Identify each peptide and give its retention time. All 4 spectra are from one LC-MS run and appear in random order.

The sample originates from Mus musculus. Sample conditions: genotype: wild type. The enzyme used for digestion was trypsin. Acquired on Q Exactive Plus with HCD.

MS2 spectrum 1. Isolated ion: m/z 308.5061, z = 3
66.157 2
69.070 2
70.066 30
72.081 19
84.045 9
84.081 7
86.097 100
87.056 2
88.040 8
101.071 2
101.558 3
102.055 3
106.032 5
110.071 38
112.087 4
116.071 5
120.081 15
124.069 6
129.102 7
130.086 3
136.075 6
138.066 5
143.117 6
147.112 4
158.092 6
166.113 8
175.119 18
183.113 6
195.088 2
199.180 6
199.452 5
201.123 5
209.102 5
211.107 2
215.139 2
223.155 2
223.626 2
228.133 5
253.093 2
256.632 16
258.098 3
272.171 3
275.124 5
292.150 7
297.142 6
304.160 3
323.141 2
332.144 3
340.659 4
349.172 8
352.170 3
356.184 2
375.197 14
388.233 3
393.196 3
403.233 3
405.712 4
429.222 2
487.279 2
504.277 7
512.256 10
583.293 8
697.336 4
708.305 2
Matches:
1) LLNAHAER, confident, 99%
Interpreted peaks:
mz,ion
84.045,imm(E-H2O)
86.097,imm(L/I)
87.056,imm(N)
102.055,imm(E)
110.071,imm(H)
112.087,imm(R-NH3)
158.092,y1-NH3
175.119,y1
199.180,a2
209.102,AH internal
228.133,LN internal
256.632,y4²⁺
292.150,y5²⁺
304.160,y2
340.659,y6-NH3²⁺
349.172,y6²⁺
375.197,y3
405.712,y7²⁺
512.256,y4
583.293,y5
697.336,y6
Elution time: 28.4 minutes

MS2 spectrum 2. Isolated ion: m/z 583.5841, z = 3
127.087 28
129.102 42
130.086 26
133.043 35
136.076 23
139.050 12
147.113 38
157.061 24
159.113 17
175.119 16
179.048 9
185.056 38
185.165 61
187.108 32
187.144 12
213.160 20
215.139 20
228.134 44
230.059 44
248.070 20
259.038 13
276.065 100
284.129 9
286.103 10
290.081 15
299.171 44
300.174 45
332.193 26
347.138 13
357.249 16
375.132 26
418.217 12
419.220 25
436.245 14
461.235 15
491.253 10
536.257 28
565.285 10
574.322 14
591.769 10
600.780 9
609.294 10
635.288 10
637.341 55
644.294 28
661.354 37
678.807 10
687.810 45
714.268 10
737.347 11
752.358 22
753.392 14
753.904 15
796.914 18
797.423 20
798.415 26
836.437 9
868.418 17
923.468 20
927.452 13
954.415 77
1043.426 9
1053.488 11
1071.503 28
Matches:
1) C(+57.02)N(+0.98)VSSEGSEHSLEGQK, confident, 99%
Interpreted peaks:
mz,ion
129.102,y1-H2O
130.086,y1-NH3
133.043,a1
147.113,y1
248.070,a2
259.038,b2-NH3
276.065,b2
332.193,y3
347.138,a3
375.132,b3
461.235,y4
536.257,y10²⁺
574.322,y5
591.769,y11-H2O²⁺
600.780,y11²⁺
635.288,y12-H2O²⁺
644.294,y12²⁺
661.354,y6
678.807,y13-H2O²⁺
687.810,y13²⁺
737.347,y14²⁺
798.415,y7
927.452,y8
1053.488,y10-H2O
1071.503,y10
Elution time: 36.7 minutes

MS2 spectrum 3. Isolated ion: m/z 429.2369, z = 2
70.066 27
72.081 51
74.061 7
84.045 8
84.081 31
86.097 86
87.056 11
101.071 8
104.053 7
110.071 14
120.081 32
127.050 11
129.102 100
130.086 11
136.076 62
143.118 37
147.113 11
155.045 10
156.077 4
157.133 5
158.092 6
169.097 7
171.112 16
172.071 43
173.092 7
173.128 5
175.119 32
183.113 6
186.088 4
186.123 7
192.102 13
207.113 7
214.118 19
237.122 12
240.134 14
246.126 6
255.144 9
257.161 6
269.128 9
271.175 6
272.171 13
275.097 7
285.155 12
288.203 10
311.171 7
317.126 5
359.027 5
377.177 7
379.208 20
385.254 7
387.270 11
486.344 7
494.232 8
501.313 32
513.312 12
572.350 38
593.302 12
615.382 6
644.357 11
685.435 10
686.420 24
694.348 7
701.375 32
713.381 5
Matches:
1) (+57.02)-VGMQIPR, probable, 85%
Interpreted peaks:
mz,ion
70.066,imm(P)
72.081,imm(V)
84.045,imm(Q-NH3)
86.097,imm(L/I)
101.071,imm(Q)
104.053,imm(M)
129.102,a1
158.092,y1-NH3
175.119,y1
186.123,a2
214.118,b2
255.144,y2-NH3
257.161,y4²⁺
272.171,y2
317.126,GMQ internal
385.254,y3
513.312,y4
644.357,y5
701.375,y6
Elution time: 58.8 minutes

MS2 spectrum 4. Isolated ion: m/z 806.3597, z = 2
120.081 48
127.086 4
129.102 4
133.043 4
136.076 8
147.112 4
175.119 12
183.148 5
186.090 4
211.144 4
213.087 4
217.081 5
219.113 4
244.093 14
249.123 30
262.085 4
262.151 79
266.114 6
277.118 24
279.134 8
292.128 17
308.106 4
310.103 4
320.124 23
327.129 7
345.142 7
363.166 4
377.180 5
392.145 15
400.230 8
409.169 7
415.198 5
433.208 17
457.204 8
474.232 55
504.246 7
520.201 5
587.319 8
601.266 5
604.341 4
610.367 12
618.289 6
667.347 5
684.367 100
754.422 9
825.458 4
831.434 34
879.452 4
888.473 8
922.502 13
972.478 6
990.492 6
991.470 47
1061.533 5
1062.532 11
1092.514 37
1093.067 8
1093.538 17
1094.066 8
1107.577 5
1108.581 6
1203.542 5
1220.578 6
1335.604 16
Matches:
1) FEN(+0.98)QTC(+57.02)FPLPDSR, confident, 99%
Interpreted peaks:
mz,ion
120.081,imm(F)
133.043,imm(C(cam))
175.119,y1
183.148,PL-CO internal
211.144,PL internal
213.087,PD internal
244.093,N(+0.98)Q internal
249.123,a2
262.085,TC(+57.02) internal
262.151,y2
277.118,b2
308.106,C(+57.02)F internal
327.129,N(+0.98)QT-H2O internal
345.142,N(+0.98)QT internal
377.180,y3
392.145,b3
457.204,y4-NH3
474.232,y4
520.201,b4
587.319,y5
667.347,y6-NH3
684.367,y6
831.434,y7
991.470,y8
1092.514,y9
1203.542,y10-NH3
1220.578,y10
1335.604,y11
Elution time: 96.4 minutes